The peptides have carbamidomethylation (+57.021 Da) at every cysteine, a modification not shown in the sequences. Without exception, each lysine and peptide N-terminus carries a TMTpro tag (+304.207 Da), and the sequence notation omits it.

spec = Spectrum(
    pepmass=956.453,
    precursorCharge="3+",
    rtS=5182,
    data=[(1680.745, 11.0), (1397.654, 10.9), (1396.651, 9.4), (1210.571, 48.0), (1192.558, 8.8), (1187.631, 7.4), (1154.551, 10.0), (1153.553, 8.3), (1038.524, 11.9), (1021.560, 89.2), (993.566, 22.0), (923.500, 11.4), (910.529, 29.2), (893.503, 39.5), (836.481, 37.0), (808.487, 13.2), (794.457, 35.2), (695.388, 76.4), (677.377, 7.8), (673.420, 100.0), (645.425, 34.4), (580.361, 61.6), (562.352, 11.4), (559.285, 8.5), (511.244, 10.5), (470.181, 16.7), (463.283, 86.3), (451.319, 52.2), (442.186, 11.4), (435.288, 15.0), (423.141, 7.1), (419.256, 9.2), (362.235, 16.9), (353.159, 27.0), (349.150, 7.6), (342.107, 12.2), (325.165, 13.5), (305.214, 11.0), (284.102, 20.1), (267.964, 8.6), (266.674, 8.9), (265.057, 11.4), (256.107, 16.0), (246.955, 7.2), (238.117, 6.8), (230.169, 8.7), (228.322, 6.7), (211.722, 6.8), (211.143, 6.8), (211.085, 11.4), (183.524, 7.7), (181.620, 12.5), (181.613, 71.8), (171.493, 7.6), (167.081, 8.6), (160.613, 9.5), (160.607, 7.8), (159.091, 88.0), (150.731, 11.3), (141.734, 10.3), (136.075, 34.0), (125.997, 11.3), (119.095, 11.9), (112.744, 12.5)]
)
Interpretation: GTPLYGQPS[+79.9663]WWGDDEVDEK (near certain)
Modified residues: phosphorylation on S9 | Formula: C114[13C]14H186N25[15N]4O43P | Monoisotopic mass: 2866.3348 Da | Matched intensity: 70% | Protein: Centrosomal protein of 170 kDa (CEP170, Q5SW79) | Measured neutral mass: 2866.337 Da
Matched peaks:
* 136.075 = imm. Y
* 159.091 = imm. W
* 211.143 = int. PL
* 265.057 = int. PS[+79.9663]
* 305.214 = intact tag
* 349.150 = int. YGQ
* 362.235 = b1
* 435.288 = a2
* 451.319 = y1
* 463.283 = b2
* 559.285 = int. PLYGQ
* 562.352 = y2-H2O
* 580.361 = y2
* 645.425 = a4
* 673.420 = b4
* 677.377 = y3-H2O
* 695.388 = y3
* 794.457 = y4
* 808.487 = a5
* 836.481 = b5
* 893.503 = b6
* 923.500 = y5
* 993.566 = a7
* 1021.560 = b7
* 1038.524 = y6
* 1153.553 = y7
* 1154.551 = y7+i
* 1187.631 = b9-H3PO4
* 1192.558 = y8-H2O
* 1210.571 = y8
* 1396.651 = y9
* 1397.654 = y9+i

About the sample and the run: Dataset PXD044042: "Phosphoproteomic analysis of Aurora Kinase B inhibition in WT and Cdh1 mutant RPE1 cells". Source species: Homo sapiens. The study asks how inhibition of Aurora kinase B with barasertib changes protein phosphorylation in wild-type and Cdh1 mutant RPE1 cells. Conditions were multiplexed with TMT16 labelling, and phosphopeptides were enriched and analysed; both runs hold the pooled labelled mix. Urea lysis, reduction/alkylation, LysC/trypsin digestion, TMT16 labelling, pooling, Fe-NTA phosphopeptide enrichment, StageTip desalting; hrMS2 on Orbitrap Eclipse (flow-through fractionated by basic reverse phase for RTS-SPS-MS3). Conditions of this sample: strain: RPE1; material: cells; tmt mix: wild type and Cdh1 mutant, barasertib and untreated. The protease here was trypsin. Data were collected with HCD fragmentation on Orbitrap Eclipse.